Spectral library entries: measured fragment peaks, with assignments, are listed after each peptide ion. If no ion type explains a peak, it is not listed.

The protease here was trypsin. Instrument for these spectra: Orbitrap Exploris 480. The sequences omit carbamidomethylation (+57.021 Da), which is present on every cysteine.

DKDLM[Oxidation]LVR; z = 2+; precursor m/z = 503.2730
158.092 [13] (y1-17)
175.119 [50] (y1)
226.118 [36] (b2-18)
227.100 [7] (b2-17)
244.129 [18] (b2)
257.162 [5] (y2-17)
274.187 [6] (y2)
341.146 [7] (b3-18)
359.155 [20] (b3)
387.271 [14] (y3)
470.309 [17] (y4-64)
472.240 [3] (b4)
534.307 [20] (y4)
555.276 [4] (b5-64)
583.392 [29] (y5-64)
647.390 [29] (y5)
698.419 [100] (y6-64)
744.410 [3] (y6-18)
762.417 [82] (y6)
826.514 [16] (y7-64)
873.486 [5] (y7-17)
890.511 [28] (y7)
1005.544 [49] (p)
Match probability: 99%